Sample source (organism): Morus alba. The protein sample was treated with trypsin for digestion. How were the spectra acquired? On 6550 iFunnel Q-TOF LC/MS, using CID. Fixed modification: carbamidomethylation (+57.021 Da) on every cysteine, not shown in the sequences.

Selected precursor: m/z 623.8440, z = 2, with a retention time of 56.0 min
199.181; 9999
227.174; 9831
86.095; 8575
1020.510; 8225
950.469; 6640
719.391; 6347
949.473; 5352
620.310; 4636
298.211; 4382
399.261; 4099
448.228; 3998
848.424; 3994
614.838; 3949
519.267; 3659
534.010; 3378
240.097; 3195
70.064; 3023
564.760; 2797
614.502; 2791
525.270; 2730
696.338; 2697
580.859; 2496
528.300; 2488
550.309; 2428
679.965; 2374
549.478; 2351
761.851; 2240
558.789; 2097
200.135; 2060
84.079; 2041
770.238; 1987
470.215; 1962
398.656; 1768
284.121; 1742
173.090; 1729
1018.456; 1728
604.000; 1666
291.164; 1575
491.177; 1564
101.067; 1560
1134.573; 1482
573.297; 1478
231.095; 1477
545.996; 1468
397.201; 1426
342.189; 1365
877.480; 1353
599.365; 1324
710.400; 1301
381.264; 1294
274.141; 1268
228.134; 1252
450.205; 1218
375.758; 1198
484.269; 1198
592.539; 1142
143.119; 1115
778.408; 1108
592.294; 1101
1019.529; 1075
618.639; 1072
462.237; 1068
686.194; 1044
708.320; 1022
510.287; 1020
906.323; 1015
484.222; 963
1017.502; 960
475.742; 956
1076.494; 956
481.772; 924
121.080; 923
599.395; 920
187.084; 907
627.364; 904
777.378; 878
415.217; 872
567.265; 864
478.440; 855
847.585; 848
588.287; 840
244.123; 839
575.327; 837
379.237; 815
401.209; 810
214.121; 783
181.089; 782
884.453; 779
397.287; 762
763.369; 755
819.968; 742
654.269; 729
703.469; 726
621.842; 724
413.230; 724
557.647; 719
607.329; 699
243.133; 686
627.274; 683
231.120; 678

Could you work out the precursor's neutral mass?
Using (m/z − 1.00728) × 2, the mass is 1245.673 Da.

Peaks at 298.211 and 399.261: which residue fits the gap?
Difference 101.050, in line with threonine (T) (residue mass 101.048).

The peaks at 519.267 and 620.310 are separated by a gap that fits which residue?
The difference is 101.043, which corresponds to threonine (T), residue mass 101.048.

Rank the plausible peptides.
ILATEVTASWR
Probability: 0.99

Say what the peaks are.
* 448.228 = y3
* 519.267 = y4
* 620.310 = y5
* 719.391 = y6
* 848.424 = y7
* 949.473 = y8
* 1020.510 = y9
* 227.174 = b2
* 298.211 = b3
* 399.261 = b4
* 528.300 = b5
* 627.364 = b6
* 558.789 = y10-NH3²⁺
* 510.287 = b5-H2O
* 710.400 = b7-H2O
* 199.181 = a2
* 614.838 = parent-H2O²⁺
* 173.090 = internal AT
* 231.095 = internal TE
* 415.217 = internal LATE
* 86.095 = Imm-L/I

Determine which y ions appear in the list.
y3, y4, y5, y6, y7, y8 and y9.

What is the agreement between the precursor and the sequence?
Theoretical m/z = 623.8431, thus error = +1.4 ppm.

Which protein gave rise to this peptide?
Uricase (L484_012597, W9QVV0, Morus notabilis), residues 182 to 192.